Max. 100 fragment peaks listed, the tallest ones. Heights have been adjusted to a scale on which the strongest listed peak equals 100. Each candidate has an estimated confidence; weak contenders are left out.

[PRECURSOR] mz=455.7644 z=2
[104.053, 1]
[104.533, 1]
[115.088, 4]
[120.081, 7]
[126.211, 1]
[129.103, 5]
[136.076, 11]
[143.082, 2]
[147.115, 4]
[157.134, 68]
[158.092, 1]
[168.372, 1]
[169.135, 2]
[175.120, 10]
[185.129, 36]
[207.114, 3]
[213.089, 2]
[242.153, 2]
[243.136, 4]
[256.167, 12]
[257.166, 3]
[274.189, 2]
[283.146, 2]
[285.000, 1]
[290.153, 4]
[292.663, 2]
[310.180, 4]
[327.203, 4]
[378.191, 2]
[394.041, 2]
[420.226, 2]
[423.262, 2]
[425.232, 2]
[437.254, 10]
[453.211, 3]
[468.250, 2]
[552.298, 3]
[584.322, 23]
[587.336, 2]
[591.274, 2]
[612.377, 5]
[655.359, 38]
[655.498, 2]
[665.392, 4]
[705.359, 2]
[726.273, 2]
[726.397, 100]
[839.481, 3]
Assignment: ALAAFYVR, 0.99
Calculated monoisotopic mass: 909.5072 Da; Share of listed intensity explained: 82%; Bond coverage: 7 of 7; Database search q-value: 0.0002; Neutral mass: 909.514 Da; Residues whose order the peaks leave open: none
Fragment assignments: 175.120 -> y1, 274.189 -> y2, 437.254 -> y3, 584.322 -> y4, 292.663 -> y4²⁺, 655.359 -> y5, 726.397 -> y6, 839.481 -> y7, 185.129 -> b2, 256.167 -> b3, 327.203 -> b4, 158.092 -> y1-NH3, 420.226 -> y3-NH3, 157.134 -> a2, 115.088 -> int AA-CO, 143.082 -> int AA, 290.153 -> int AAF, 120.081 -> imm. F, 136.076 -> imm. Y

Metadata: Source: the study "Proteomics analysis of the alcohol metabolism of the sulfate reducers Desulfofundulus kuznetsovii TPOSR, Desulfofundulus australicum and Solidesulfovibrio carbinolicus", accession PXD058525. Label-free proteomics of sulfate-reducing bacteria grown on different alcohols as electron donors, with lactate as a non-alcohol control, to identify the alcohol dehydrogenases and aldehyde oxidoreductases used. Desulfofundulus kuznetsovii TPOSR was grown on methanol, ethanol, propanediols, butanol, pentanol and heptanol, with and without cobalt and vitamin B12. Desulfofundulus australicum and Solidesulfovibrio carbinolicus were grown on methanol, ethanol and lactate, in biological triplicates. Sample conditions: material: cells; genotype: wild type; treatment: electron donor: ethanol; dose: 20 mM; medium: sulfate basal medium with cobalt and vitamin B12; time: mid-exponential phase. Digestion of the proteins employed trypsin. The spectra come from Orbitrap Exploris 480, and fragmentation was by HCD.